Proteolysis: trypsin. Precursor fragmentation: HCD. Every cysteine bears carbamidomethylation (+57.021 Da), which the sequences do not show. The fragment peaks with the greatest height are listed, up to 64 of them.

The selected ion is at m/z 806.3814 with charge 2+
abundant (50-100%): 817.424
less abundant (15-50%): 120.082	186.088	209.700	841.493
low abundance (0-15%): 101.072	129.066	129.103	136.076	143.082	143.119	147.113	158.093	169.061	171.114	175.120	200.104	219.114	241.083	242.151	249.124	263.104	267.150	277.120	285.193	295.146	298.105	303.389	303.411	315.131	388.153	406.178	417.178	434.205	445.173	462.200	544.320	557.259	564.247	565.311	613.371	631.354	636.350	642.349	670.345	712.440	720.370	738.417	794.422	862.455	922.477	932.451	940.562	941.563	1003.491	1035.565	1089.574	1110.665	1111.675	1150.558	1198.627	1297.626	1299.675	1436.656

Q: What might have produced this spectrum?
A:
1) GQEFFADPPRVDAY (confidence 0.99)

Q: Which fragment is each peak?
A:
ion	m/z
imm Q	101.07
imm F	120.08
imm Y	136.08
a2	158.09
b2-NH3	169.06
b2	186.09
internal-FA	219.11
internal-EF-CO	249.12
internal-FF-CO	267.15
internal-EF	277.12
internal-FF	295.15
b3-NH3	298.11
b3	315.13
a4	434.21
b4-NH3	445.17
b4	462.20
internal-PPRVD	565.31
internal-PPRVDA	636.35
y6	720.37
y7	817.42
y8	932.45
y9	1003.49
y10	1150.56
y11	1297.63

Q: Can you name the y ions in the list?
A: y6, y7, y8, y9, y10 and y11.

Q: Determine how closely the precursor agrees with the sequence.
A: Error +7.3 ppm vs. calculated m/z 806.3755.